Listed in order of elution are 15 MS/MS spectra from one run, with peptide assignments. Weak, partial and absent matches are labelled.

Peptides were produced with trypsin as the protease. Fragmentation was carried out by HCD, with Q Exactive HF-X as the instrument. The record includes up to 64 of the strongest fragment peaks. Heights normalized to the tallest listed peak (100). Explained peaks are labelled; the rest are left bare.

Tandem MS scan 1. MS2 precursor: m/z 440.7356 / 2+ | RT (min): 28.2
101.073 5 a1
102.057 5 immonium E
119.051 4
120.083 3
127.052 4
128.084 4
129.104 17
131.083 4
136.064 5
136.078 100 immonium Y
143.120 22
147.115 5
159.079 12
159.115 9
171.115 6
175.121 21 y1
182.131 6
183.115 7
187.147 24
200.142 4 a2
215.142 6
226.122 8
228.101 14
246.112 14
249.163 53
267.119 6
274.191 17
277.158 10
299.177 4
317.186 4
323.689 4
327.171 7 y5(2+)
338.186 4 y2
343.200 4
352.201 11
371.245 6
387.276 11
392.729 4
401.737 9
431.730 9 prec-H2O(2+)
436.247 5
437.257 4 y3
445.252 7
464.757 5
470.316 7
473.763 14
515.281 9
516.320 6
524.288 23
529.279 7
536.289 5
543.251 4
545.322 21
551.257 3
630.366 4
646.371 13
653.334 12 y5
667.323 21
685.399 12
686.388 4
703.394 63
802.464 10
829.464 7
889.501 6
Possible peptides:
1. QVSEVYR: 90%
Monoisotopic mass: 879.4450 Da | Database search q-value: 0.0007 | Observed mass: 879.457 Da

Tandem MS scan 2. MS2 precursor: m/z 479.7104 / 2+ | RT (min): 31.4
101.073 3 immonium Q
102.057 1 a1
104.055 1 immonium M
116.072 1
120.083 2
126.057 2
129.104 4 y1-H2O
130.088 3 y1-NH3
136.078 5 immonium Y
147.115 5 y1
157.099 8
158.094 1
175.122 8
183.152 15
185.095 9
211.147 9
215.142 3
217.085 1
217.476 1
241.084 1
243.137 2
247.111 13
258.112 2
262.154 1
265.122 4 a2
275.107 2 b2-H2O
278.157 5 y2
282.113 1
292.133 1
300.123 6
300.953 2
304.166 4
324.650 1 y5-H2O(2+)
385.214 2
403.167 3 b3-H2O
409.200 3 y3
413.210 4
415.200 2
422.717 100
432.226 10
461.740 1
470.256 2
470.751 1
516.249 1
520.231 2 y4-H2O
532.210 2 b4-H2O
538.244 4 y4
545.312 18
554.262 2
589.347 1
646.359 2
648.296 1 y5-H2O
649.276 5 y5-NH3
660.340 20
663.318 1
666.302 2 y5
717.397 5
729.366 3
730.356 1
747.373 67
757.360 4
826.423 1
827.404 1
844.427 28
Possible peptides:
1. EYQEMMK: 90%
Monoisotopic mass: 957.3936 Da | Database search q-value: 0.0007 | Protein: Extracellular electron transfer flavoprotein PplA (pplA, A0AAW9K6Z1) | Location: 236-242 | Organism: Carnobacterium maltaromaticum | Observed mass: 957.406 Da
Probably co-isolated: LPSDIQER [z=2] - y1 175.122, b2 211.147, y2 304.166, b4 413.210, y3 432.226, y4 545.312, y5 660.340, y6 747.373, y7 844.427

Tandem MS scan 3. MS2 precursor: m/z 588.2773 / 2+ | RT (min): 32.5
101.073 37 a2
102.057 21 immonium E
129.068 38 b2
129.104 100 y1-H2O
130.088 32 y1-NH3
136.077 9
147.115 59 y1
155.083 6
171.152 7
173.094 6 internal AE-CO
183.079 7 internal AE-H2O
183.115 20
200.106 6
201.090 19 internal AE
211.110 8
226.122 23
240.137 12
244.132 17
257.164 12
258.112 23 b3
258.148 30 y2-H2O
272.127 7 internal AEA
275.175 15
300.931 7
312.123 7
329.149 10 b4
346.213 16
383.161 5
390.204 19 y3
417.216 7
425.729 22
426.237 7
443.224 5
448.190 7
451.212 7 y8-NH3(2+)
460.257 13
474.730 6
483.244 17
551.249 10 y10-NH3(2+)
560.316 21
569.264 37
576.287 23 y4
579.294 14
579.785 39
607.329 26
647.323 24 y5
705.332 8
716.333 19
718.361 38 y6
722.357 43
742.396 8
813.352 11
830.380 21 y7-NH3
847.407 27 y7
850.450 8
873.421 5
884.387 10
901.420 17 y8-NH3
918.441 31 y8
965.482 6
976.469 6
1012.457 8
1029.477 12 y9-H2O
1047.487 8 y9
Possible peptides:
1. GAEAEAAWNEK: 99%
Monoisotopic mass: 1174.5255 Da | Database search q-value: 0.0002 | Protein: Transketolase (tkt, A0AAW9JZU0) | Location: 303-313 | Organism: Carnobacterium maltaromaticum | Observed mass: 1174.540 Da

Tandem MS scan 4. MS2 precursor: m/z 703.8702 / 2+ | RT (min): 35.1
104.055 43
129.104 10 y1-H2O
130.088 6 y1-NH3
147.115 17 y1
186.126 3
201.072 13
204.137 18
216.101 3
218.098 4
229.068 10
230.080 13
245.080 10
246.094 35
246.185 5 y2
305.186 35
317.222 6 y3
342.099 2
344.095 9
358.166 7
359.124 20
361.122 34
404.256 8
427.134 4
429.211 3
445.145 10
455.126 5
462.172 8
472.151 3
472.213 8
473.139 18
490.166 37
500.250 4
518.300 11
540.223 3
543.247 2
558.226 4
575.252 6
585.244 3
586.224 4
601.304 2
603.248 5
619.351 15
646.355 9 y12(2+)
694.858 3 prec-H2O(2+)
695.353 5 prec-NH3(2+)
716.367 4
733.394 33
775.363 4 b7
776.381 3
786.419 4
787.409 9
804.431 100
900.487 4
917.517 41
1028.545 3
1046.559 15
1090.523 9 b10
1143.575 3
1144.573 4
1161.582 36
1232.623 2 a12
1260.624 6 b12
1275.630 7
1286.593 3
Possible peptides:
1. DRVSSTELSDAVK: 90%
Monoisotopic mass: 1405.7049 Da | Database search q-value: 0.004 | Observed mass: 1405.726 Da
Probably co-isolated: MNDEIANTNVTGK [z=2] - y2 204.137, b2 246.094, y3 305.186, b3 361.122, y4 404.256, b4 490.166, y5 518.300, b5 603.248, y6 619.351, y7 733.394, y8 804.431, y9 917.517, y10 1046.559, y12 1275.630

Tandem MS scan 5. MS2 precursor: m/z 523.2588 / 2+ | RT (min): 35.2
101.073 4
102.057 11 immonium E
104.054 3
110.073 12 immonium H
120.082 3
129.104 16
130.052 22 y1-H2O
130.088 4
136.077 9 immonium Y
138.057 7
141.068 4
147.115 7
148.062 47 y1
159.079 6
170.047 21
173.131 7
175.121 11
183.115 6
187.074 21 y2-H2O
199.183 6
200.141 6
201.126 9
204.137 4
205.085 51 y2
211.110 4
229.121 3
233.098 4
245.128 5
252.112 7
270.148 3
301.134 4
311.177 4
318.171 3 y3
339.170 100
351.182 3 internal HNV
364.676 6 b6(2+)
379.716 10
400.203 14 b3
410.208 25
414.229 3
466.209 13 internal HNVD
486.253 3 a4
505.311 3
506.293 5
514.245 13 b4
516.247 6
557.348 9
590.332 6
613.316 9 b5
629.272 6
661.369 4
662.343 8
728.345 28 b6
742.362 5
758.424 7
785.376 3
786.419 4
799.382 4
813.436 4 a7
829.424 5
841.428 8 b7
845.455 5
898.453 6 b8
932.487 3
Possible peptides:
1. VYHNVDLGE: 99%
Monoisotopic mass: 1044.4876 Da | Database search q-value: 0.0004 | Protein: Probable transcriptional regulatory protein RAK27_11645 (RAK27_11645, A0AAW9K3K2) | Location: 231-239 | Organism: Carnobacterium maltaromaticum | Observed mass: 1044.503 Da

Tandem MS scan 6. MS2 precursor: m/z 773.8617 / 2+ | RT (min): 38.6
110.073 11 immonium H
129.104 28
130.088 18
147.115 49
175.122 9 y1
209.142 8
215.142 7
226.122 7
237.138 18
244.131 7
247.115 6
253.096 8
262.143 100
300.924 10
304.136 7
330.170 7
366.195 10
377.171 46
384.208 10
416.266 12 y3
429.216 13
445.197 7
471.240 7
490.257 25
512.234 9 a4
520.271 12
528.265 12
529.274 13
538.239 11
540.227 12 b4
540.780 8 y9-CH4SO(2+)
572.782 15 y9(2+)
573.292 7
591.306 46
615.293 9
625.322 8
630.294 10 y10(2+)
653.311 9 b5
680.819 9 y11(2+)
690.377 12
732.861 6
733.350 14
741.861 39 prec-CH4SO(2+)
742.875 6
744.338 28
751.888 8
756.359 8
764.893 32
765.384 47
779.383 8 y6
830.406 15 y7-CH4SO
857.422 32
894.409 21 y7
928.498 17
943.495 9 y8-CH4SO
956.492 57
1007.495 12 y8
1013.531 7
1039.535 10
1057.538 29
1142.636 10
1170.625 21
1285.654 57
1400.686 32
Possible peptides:
1. WTDHIDTM[Oxidation]DQLR: 90%
Monoisotopic mass: 1545.6882 Da | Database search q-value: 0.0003 | Observed mass: 1545.709 Da

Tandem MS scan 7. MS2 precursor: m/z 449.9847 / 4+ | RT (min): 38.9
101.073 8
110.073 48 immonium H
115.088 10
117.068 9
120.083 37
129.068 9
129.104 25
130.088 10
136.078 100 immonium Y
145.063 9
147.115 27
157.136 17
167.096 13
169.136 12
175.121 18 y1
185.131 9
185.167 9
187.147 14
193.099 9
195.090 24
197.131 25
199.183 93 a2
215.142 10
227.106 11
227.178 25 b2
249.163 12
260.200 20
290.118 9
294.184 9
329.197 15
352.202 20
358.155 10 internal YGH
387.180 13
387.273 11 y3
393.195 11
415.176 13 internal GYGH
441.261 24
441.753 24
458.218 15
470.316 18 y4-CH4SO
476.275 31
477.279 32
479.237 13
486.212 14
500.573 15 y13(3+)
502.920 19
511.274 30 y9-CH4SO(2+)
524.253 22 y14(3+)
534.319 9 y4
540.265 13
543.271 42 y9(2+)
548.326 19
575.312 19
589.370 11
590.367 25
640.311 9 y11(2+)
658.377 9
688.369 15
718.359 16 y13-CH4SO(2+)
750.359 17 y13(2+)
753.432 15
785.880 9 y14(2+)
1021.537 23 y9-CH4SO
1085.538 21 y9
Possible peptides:
1. LLAGYGHPEMGHM[Oxidation]LVR: 75%
2. LLAGYGHPEM[Oxidation]GHMLVR: 15%
Protein: Fructokinase (RAK27_00030, A0AAW9K0W6) | Location: 143-158 | Organism: Carnobacterium maltaromaticum | Observed mass: 1795.910 Da
Probably co-isolated: TLHPVPC[Carbamidomethyl]FAM[Oxidation]R [z=3] - b2 215.142, b3 352.202, y3 393.195, y4 540.265, b5 548.326

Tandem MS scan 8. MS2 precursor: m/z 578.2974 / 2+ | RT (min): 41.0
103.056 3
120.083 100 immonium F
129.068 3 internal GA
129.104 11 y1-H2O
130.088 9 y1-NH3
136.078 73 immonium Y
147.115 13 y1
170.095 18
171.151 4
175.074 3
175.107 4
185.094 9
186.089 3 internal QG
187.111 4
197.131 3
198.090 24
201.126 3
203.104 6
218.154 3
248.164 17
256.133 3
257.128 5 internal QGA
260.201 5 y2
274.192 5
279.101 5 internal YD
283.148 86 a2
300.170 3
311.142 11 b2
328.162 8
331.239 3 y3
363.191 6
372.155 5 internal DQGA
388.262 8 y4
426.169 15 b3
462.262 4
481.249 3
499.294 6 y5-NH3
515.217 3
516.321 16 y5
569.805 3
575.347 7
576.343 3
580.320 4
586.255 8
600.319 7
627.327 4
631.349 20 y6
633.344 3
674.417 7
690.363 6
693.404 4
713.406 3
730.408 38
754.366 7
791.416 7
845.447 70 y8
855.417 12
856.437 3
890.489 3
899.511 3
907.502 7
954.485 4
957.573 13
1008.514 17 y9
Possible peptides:
1. FYDVDQGAIK: 99%
Monoisotopic mass: 1154.5608 Da | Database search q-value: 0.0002 | Protein: ABC transporter ATP-binding protein (RAK27_16600, A0AAW9K380) | Location: 400-409 | Organism: Carnobacterium maltaromaticum | Observed mass: 1154.580 Da

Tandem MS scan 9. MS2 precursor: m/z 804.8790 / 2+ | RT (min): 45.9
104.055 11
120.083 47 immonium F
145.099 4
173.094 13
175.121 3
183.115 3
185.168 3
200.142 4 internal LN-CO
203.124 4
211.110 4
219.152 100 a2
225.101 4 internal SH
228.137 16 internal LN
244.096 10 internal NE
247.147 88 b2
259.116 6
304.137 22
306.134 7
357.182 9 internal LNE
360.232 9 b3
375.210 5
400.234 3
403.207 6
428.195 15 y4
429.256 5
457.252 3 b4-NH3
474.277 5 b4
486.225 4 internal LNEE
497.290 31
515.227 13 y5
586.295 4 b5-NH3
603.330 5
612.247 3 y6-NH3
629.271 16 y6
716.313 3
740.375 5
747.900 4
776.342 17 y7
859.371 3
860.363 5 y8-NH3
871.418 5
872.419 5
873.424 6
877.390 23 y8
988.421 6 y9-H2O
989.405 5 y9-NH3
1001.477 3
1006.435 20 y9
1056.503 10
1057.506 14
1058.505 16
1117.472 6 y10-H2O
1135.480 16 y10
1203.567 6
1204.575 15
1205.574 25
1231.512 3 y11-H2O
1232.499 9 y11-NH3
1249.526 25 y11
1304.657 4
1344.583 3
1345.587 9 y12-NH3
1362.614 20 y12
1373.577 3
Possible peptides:
1. FVLNEETFNSHSNA: 99%
Monoisotopic mass: 1607.7216 Da | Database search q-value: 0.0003 | Protein: Sugar-phosphatase (yidA, A0AAW9JXU7) | Location: 266-279 | Organism: Carnobacterium maltaromaticum | Observed mass: 1607.743 Da
Probably co-isolated: TAMVFGQMNEPPGAR [z=2] - b2 173.094, y1 175.121, b3 304.137, y4 400.234, b4 403.207, y5 497.290, y7 740.375, y8 871.418, y10 1056.503, y11 1203.567

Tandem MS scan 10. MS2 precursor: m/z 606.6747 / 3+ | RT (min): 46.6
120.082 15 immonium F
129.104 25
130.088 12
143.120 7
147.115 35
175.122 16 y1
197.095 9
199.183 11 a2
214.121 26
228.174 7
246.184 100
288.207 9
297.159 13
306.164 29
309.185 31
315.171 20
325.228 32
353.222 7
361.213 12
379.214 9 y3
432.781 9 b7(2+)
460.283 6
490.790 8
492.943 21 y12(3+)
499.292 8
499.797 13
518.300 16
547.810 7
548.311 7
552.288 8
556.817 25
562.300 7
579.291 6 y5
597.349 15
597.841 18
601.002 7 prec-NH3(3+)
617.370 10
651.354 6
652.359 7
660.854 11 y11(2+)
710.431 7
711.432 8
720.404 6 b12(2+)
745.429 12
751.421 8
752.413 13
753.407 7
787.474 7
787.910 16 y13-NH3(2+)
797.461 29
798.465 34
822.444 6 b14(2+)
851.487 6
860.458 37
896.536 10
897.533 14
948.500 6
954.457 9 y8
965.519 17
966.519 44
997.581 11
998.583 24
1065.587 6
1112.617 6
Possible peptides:
1. LIDRPIRPMFAEGFR: 90%
Monoisotopic mass: 1816.9770 Da | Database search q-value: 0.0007 | Observed mass: 1817.002 Da

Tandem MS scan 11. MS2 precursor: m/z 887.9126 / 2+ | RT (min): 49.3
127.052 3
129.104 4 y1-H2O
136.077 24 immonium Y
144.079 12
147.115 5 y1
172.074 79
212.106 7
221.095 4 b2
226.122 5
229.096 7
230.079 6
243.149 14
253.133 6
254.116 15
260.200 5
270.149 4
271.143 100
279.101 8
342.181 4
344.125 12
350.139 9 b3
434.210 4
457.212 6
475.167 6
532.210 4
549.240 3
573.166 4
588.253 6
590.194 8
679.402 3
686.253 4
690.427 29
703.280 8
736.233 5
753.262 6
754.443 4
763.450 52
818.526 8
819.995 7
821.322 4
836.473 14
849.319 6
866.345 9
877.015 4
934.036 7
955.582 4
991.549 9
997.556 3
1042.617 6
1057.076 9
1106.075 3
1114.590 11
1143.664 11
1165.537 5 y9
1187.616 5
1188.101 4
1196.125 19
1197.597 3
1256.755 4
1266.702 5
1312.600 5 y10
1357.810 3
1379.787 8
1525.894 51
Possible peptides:
1. YGEIFFEPEYEHSK: 90%
Monoisotopic mass: 1773.7886 Da | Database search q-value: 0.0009 | Protein: Glycine--tRNA ligase alpha subunit (glyQ, A0AAW9JWU7) | Location: 189-202 | Organism: Carnobacterium maltaromaticum | Observed mass: 1773.811 Da
Probably co-isolated: NGVYDMDNNIPATITSHKPGYLIK [z=3] - b2 172.074, y2 260.200, b3 271.143, b4 434.210, b5 549.240, y6 690.427, y7 818.526, y8 955.582, y9 1042.617, y10 1143.664, y11 1256.755, y12 1357.810, y14 1525.894

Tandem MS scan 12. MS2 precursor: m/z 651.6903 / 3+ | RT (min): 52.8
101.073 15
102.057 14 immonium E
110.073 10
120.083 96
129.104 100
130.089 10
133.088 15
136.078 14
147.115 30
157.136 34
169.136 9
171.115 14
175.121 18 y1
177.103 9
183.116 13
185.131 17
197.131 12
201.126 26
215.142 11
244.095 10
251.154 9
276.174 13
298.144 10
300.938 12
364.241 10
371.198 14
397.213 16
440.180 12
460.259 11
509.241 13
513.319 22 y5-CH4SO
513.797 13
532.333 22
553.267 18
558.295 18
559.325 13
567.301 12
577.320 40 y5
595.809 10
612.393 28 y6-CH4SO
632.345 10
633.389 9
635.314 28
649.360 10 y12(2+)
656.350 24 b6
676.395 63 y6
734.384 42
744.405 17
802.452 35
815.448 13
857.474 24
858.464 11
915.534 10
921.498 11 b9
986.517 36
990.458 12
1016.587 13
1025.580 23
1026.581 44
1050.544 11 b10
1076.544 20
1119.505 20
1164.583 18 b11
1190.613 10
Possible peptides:
1. KMPVAEPPAENIVAM[Oxidation]IAR: 90%
Monoisotopic mass: 1952.0223 Da | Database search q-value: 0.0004 | Protein: DUF1642 domain-containing protein (RAK27_05600, A0AAW9K192) | Location: 12-29 | Organism: Carnobacterium maltaromaticum | Observed mass: 1952.049 Da
Probably co-isolated: STVTIGLADALSR [z=2] - y6 632.345, y8 802.452, b9 858.464, y9 915.534, y10 1016.587

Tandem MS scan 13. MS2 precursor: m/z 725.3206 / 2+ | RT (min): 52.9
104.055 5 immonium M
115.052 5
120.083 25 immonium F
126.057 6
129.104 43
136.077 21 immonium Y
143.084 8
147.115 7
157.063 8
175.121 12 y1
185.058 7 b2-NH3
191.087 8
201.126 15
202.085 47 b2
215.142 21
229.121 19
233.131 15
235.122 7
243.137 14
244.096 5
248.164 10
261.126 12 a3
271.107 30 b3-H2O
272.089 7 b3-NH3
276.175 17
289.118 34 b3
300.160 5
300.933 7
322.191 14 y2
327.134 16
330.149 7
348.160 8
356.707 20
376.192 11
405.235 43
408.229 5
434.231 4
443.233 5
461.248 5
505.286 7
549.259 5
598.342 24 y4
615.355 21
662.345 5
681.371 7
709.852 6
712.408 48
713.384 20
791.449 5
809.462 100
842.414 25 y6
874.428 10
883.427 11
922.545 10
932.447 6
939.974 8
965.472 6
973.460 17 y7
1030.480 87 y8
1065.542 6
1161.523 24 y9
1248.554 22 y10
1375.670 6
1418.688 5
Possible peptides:
1. SNSMGMEDYIFR: 99%
Monoisotopic mass: 1448.6064 Da | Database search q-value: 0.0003 | Protein: Transcription termination/antitermination protein NusG (nusG, A0AAW9JSK5) | Location: 31-42 | Organism: Carnobacterium maltaromaticum | Observed mass: 1448.627 Da
Probably co-isolated: DLFKPSEDQTKEPYSIVIPPPNVTGK [z=4] - y1 147.115, b2 229.121, b3 376.192, y6 615.355, y7 712.408, y8 809.462, y9 922.545, b8 932.447

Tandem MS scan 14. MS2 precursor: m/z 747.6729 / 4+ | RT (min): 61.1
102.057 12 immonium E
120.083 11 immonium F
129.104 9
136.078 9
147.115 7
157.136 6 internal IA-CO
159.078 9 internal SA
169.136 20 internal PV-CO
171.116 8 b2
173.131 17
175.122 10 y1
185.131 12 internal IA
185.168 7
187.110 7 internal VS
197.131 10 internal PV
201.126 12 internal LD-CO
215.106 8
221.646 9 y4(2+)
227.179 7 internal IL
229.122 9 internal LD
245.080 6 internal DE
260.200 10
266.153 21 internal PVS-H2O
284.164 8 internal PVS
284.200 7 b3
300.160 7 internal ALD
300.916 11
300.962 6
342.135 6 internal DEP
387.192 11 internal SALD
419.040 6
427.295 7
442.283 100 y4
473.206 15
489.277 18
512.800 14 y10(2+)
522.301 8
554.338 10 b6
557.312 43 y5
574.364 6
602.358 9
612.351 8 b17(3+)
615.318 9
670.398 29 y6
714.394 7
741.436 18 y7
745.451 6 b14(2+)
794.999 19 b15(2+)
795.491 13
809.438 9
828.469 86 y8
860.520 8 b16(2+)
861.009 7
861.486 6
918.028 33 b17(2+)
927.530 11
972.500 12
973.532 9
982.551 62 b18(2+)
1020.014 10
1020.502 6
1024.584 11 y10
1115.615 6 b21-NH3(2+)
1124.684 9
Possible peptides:
1. LGIAQAILHKPSFLVMDEPVSALDPIGR: 90%
Monoisotopic mass: 2986.6314 Da | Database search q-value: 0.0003 | Protein: ABC transporter ATP-binding protein (RAK27_05900, A0AAW9K1E9) | Location: 138-165 | Organism: Carnobacterium maltaromaticum | Observed mass: 2986.662 Da

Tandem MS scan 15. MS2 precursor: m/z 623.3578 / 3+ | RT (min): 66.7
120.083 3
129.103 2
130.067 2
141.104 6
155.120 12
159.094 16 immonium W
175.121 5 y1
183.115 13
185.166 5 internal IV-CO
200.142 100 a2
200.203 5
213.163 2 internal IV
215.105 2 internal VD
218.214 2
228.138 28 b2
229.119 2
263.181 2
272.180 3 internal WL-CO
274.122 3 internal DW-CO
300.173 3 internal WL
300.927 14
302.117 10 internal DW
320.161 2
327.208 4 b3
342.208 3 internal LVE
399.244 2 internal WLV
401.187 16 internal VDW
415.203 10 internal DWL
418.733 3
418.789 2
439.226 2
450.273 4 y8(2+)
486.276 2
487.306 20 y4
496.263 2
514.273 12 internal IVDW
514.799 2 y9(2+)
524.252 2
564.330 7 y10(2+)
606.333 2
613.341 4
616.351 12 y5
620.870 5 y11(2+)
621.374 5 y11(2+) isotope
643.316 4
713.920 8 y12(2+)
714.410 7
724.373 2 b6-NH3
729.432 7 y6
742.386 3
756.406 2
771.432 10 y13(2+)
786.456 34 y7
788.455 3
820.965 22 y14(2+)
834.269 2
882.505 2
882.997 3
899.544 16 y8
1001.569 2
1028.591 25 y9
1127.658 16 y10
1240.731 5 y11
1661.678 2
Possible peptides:
1. NIVDWLVELGIEPSKR: 99%
Monoisotopic mass: 1867.0203 Da | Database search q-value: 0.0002 | Protein: Tyrosine--tRNA ligase (tyrS, A0AAW9JQI6) | Location: 353-368 | Organism: Carnobacterium maltaromaticum | Observed mass: 1867.052 Da